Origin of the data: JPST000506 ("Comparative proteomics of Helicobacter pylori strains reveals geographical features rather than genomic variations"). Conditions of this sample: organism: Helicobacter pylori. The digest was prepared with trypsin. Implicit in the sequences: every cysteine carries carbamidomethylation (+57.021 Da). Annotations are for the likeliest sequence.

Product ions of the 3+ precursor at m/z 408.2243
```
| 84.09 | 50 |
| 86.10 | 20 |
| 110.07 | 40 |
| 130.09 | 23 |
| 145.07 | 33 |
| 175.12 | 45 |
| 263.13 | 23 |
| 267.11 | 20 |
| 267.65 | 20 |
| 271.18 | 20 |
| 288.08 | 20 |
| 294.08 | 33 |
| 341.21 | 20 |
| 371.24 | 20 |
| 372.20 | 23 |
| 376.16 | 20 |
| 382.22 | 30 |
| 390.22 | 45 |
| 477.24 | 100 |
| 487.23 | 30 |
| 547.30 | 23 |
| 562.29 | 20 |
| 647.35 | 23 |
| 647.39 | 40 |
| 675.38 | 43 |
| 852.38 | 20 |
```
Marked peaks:
175.12	y1
477.24	y5
562.29	b4
675.38	b5
372.20	y4-H2O
371.24	a3
Likeliest peptide: LREYLASGSAR
Probability: 0.90
Runners-up: n/a
Error: +3.7 ppm | Intensity explained: 31% | Bond coverage: 4 of 10 | From protein: Lipid-A-disaccharide synthase (lpxB, A0ABD7CDF0) | Position in protein: 337-347 | Species: Helicobacter pylori | Neutral mass: 1221.651 Da